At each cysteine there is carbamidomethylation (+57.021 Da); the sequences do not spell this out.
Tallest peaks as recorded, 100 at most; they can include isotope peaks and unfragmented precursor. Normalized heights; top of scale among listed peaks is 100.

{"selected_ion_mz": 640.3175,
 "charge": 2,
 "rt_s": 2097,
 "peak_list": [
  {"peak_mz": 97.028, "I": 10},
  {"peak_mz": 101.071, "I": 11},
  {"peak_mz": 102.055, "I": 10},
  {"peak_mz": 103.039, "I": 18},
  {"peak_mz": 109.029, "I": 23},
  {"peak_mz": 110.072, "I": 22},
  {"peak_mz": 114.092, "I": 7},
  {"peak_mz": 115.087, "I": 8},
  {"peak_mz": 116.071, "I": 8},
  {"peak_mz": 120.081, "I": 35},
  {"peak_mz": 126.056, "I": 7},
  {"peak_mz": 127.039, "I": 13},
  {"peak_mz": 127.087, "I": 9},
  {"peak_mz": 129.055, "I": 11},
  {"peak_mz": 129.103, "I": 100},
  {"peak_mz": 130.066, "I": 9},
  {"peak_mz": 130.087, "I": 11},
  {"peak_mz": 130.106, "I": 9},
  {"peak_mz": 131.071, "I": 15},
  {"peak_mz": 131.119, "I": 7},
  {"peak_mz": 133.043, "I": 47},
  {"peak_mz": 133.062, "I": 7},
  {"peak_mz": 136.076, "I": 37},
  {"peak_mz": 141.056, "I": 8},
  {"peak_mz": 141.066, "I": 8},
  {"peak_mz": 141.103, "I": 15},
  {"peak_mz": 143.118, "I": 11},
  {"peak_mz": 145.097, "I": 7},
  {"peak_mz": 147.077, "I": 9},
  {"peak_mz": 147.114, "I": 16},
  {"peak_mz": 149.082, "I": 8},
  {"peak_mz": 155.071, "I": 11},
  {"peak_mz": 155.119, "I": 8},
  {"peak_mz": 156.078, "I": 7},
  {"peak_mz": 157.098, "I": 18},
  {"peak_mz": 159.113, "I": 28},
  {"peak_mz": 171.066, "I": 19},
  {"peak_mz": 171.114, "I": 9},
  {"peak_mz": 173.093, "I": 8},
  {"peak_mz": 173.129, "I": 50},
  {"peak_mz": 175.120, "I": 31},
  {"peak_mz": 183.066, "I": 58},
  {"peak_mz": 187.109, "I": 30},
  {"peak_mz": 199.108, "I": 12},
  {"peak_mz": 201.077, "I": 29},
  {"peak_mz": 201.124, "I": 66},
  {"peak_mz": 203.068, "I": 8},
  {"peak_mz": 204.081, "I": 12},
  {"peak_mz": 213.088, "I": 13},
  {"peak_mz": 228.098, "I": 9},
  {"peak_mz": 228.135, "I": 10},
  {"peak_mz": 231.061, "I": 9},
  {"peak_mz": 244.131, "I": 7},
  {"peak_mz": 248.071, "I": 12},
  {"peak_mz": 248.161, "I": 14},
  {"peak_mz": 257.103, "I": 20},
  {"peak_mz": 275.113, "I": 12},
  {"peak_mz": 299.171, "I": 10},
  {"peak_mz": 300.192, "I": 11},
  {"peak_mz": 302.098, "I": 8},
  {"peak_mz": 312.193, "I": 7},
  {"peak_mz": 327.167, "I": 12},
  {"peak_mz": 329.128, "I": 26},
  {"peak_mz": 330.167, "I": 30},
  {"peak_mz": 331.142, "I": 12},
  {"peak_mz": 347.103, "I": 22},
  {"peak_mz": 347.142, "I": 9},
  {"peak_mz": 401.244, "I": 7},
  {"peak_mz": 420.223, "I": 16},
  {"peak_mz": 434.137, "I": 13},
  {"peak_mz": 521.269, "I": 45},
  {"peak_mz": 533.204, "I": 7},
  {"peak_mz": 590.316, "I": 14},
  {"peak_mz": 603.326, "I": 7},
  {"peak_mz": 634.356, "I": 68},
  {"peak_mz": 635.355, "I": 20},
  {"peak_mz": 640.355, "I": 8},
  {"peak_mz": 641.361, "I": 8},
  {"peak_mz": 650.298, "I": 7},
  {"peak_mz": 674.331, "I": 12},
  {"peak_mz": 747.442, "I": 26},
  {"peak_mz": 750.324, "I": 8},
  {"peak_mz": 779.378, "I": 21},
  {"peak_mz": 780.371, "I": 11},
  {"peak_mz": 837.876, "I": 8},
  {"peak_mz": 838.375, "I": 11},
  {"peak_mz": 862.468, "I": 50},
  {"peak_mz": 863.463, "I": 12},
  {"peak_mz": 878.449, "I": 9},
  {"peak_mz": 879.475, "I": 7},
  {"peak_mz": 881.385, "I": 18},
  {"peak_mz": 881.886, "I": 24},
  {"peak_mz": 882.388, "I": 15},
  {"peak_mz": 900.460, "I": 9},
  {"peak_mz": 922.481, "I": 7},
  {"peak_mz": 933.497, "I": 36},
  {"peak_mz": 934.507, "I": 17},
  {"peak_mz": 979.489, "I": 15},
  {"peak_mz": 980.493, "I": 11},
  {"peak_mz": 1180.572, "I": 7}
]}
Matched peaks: 175.12: y1 +R, 420.22: y4 +SAS, 521.27: y5 +T, 634.36: y6 +L, 747.44: y7 +I, 862.47: y8 +D, 933.50: y9 +A, 1180.57: y11 +SC, 187.11: b2 +VS, 347.14: b3 +C, 533.20: b5 +AD, 329.13: b3-H2O, 159.11: a2, 347.10: internal-CAD, 434.14: internal-SCAD, 133.04: imm C(cam), 635.36: y6 iso1, 934.51: y9 iso1
Sequences that fit:
1. VSCADILTSASR (prob. 0.99)
PTMs: only the fixed ones
Molecular formula: C51H90N16O20S
Calculated mass: 1278.6238 Da
Error: -2.6 ppm
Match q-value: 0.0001
Neutral mass: 1278.620 Da

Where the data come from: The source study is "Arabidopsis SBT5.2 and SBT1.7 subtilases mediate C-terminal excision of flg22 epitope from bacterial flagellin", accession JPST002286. Sample details: organism: Arabidopsis thaliana; strain: Columbia; material: submerged culture medium; genotype: wild type; medium: B5 liquid medium with 1% sucrose; extract: Lys-C/trypsin digest. Digestion enzyme: trypsin. For these measurements the instrument was Q Exactive and fragmentation was done by HCD.